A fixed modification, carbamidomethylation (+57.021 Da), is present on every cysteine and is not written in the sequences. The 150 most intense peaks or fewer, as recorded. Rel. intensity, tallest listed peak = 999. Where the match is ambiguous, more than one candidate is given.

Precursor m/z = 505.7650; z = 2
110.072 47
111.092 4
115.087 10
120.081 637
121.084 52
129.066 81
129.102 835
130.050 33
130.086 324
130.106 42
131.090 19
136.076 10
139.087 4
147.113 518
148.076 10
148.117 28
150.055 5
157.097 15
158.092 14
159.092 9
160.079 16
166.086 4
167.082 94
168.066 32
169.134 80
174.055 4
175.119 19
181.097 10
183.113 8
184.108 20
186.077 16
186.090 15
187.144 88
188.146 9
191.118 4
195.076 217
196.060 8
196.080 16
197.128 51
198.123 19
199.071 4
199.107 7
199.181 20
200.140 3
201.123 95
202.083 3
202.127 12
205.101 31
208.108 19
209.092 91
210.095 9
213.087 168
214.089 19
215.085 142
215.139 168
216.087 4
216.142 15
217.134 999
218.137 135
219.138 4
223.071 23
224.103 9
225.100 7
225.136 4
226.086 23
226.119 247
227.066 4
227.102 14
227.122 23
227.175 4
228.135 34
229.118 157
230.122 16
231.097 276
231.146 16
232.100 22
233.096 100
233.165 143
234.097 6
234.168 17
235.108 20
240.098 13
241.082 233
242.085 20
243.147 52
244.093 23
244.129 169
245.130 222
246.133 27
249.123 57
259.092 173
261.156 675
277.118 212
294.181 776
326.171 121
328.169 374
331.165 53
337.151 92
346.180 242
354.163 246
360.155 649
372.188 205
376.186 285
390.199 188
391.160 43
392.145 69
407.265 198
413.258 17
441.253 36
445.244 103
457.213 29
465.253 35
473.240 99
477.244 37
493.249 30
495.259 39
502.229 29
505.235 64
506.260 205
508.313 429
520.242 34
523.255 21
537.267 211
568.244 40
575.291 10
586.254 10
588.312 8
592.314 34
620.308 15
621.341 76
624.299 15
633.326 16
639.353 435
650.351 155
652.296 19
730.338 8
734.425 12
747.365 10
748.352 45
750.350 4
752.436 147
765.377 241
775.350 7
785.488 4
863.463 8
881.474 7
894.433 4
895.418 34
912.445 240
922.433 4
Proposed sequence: EEIMTLFK
Est. probability: 99%
Modifications: none
Formula: C46H75N9O14S
Calculated mass: 1009.5154 Da
Cleavages seen: 7 of 7
Measured neutral mass: 1009.515 Da
Peak labels: 120.08 imm F, 121.08 imm F 13C, 129.10 y1-H2O, 130.09 y1-NH3, 130.11 y1-H2O 13C, 131.09 y1-NH3 13C, 147.11 y1, 148.12 y1 13C, 231.10 a2, 232.10 a2 13C, 241.08 b2-H2O, 242.09 b2-H2O 13C, 259.09 b2, 294.18 y2, 328.17 int(IMT-H2O), 346.18 int(IMT), 354.16 b3-H2O, 407.27 y3, 493.25 int(MTLF), 508.31 y4, 586.25 b5-H2O, 621.34 y5-H2O, 639.35 y5, 734.43 y6-H2O, 752.44 y6, 863.46 y7-H2O, 881.47 y7

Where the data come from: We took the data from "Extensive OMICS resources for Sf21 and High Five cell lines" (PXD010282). Organisms in this study: Spodoptera frugiperda and Trichoplusia ni. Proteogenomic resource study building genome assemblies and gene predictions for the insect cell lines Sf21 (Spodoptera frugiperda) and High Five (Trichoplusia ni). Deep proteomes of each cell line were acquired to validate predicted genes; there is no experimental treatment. Sample details: strain: Sf21; material: cells; extract: tryptic peptides, high pH reversed-phase prefractionated; method: MaxQuant Andromeda peak list, HCD FTMS. The proteins underwent trypsin digestion. Peaks come from MaxQuant's processed lists, in which most multiply charged fragments are given as 1+.